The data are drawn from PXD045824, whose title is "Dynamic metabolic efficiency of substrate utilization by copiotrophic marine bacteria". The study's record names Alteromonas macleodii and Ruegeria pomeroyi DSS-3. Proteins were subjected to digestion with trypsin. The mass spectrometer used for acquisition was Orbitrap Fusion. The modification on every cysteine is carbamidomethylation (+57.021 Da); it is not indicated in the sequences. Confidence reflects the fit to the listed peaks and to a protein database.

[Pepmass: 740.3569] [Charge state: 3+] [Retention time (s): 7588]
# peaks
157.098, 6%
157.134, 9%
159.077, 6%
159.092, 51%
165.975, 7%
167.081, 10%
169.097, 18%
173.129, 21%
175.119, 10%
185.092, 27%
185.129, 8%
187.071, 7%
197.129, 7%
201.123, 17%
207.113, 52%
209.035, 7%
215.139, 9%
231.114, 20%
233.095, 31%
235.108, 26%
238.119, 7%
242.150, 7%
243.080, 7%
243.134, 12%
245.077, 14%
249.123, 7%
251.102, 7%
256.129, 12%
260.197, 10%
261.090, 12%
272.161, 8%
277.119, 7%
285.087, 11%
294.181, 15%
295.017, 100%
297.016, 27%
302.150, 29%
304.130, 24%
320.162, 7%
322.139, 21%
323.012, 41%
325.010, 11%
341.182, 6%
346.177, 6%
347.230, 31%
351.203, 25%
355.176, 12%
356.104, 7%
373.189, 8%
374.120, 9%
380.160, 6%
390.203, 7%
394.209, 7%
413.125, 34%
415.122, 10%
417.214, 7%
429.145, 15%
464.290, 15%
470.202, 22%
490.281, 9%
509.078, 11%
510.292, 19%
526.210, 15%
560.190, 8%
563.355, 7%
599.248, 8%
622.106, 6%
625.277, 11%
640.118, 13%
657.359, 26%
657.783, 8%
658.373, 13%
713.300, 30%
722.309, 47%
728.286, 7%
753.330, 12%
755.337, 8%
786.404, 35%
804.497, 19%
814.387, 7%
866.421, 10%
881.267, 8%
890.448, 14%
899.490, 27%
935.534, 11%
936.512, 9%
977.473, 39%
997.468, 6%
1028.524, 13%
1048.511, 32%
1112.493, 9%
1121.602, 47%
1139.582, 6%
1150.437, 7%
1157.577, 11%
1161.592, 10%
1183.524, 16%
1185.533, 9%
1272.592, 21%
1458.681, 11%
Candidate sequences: {"AYSIASPAWDEELEFYSIK": "99%"}
Chemical formula: C104H147N21O33; Theoretical neutral mass: 2218.0470 Da; Error: +0.8 ppm; Explained intensity: 30%; Cleavages seen: 12 of 18; From protein: ferredoxin--NADP(+) reductase (SPO2637, Q5LQ59); Protein positions: 68-86; Species: Ruegeria pomeroyi
Fragment matches:
a2: 207.113
immonium W: 159.092
y6: 786.404
y3: 347.230
y7: 899.490
b2: 235.108
y5: 657.359
b3-18: 304.130
internal PAWD: 470.202
b3: 322.139
y10: 1272.592
y4: 510.292
y8: 1028.524
internal ASP: 256.129
internal PAW: 355.176
y11: 1458.681
y9: 1157.577
y2: 260.197
internal DEE: 374.120
internal SIA: 272.161
internal PAWDE: 599.248
internal PAWDEE: 728.286
b4-18: 417.214
internal LEF: 390.203
internal ASP-18: 238.119